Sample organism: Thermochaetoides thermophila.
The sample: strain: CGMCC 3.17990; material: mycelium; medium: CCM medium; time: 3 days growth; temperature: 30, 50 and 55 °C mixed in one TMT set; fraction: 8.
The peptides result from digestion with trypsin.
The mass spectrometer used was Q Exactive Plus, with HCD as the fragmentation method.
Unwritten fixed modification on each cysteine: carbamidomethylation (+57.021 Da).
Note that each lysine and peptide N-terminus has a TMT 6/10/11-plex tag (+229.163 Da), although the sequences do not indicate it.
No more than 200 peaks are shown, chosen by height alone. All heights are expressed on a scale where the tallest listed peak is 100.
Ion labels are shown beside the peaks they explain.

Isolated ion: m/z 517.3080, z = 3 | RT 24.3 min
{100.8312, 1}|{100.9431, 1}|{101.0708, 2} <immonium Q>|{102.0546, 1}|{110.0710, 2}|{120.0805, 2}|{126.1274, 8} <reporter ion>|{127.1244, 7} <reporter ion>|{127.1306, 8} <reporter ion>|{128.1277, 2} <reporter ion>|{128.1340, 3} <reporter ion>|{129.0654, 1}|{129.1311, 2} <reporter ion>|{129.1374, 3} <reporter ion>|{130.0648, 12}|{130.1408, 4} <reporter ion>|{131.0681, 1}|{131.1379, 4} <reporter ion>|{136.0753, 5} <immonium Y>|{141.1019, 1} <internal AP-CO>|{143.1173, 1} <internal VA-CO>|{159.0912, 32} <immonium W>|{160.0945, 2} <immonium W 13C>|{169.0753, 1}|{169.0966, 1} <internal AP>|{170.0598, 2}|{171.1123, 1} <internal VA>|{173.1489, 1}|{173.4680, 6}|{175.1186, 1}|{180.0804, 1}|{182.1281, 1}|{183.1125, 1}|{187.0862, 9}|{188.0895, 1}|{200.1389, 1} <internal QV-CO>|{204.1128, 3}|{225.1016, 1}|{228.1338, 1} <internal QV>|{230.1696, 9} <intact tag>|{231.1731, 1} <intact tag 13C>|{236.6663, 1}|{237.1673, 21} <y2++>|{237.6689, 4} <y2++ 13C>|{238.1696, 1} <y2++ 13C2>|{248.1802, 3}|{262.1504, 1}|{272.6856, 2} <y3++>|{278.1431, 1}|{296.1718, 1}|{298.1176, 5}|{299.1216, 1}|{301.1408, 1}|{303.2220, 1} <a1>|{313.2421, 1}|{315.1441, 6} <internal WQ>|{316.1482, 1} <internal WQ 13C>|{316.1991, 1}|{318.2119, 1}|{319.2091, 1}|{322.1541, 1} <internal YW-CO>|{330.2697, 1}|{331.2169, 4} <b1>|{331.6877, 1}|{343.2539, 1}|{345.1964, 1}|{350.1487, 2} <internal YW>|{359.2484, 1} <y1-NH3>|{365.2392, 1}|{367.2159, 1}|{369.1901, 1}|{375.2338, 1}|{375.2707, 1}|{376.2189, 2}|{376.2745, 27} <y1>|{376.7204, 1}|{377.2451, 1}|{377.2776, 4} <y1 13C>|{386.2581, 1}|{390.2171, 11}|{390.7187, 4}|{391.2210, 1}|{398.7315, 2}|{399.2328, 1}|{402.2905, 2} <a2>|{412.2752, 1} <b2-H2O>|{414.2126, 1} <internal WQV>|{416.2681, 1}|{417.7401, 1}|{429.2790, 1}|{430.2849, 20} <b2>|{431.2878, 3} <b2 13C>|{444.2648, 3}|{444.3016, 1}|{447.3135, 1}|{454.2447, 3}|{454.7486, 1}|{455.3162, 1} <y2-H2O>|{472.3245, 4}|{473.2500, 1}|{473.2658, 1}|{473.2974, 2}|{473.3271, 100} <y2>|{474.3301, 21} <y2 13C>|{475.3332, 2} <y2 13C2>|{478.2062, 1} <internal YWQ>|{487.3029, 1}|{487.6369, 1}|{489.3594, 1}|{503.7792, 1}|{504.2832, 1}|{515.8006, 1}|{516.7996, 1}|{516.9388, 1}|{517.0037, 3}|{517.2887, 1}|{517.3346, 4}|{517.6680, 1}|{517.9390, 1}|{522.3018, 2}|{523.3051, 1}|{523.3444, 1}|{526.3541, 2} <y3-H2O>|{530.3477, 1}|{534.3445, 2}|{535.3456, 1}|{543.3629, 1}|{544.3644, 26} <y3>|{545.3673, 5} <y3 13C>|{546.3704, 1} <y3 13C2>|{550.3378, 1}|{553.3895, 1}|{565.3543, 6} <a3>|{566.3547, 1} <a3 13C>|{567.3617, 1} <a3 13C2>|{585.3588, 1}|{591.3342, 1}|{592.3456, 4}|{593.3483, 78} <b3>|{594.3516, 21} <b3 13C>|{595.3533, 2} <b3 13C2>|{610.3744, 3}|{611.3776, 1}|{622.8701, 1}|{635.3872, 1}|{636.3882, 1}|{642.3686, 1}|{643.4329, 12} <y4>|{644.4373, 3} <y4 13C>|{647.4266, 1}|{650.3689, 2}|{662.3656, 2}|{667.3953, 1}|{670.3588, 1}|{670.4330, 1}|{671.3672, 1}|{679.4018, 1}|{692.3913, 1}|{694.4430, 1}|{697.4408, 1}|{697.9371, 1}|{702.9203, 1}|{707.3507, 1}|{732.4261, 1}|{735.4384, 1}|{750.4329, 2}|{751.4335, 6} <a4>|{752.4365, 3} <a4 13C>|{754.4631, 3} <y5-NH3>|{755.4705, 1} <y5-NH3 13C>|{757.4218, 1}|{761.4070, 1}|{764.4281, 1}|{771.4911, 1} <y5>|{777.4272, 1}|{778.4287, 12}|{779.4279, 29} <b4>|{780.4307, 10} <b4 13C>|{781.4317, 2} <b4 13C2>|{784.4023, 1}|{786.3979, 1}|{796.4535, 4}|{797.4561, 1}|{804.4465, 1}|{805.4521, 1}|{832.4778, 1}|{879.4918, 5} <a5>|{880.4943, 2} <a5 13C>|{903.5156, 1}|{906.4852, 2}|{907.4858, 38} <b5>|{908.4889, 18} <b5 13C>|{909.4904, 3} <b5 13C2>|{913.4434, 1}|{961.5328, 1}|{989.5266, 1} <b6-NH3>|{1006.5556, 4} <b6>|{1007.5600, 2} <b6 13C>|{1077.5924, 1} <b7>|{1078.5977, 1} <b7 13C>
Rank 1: TVYWQVAPK - firm, 99%
Mods: only the fixed ones | Molecular formula: C69[13C]8H118N14[15N]2O17 | Matched intensity: 77% | Bonds covered: 8 of 8 | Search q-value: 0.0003 | From protein: Uncharacterized protein (CTHT_0031120, G0S489) | Protein's organism: Chaetomium thermophilum | Observed mass: 1548.902 Da | Residues whose order the peaks leave open: none